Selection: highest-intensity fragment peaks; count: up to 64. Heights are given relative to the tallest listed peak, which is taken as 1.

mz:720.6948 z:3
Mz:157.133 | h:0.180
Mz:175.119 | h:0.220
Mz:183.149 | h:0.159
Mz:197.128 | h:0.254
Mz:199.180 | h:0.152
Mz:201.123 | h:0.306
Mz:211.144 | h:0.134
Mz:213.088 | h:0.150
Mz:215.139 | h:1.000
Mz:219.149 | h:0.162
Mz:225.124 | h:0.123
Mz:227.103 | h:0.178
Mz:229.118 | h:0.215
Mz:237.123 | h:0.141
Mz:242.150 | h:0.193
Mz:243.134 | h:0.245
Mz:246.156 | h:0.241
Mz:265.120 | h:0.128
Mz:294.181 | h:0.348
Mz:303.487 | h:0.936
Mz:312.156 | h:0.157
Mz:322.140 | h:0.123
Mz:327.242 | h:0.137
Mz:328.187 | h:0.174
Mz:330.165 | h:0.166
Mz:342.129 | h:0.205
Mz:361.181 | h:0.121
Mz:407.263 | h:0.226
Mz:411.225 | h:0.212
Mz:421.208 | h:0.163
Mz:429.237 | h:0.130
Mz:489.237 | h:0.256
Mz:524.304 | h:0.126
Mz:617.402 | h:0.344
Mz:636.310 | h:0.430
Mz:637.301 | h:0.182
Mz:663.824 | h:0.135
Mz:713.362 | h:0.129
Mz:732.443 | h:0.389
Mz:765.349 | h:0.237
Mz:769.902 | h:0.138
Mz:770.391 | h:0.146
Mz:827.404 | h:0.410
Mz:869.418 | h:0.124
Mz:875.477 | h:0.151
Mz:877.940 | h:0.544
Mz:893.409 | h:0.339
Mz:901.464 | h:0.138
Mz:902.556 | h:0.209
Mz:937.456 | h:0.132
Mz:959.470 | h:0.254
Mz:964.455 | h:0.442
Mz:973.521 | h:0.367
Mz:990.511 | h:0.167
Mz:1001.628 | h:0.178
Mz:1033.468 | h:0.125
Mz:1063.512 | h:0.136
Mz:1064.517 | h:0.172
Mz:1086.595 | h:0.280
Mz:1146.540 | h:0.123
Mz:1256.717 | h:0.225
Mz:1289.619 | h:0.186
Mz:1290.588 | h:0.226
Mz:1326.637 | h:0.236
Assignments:
ion	m/z
y2	294.181
y3	407.263
y5	617.402
y7	875.477
y11	1326.637
y11++	663.824
y12++	713.362
y13++	769.902
y14++	827.404
y15++	877.940
y16++	959.470
b2	243.134
y7-H2O++	429.237
y15-NH3++	869.418
b2-H2O	225.124
b4-H2O	489.237
a2	215.139
TDI-H2O internal	312.156
DIV internal	328.187
TDI internal	330.165
Likeliest peptide: ELYTDIVVNTDEEPILFK plus a sodium ion in place of a proton (+21.982 Da), site not determined, probable, 90%
Source protein: Ubiquitin carboxyl-terminal hydrolase (Usp14, Q9VKZ8)
Protein positions: 13-30
Protein's organism: Drosophila melanogaster

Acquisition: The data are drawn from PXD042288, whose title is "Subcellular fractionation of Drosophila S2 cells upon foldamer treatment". The origin of the sample is Drosophila melanogaster. Enzyme: trypsin. Spectra from Q Exactive HF, fragmentation method HCD.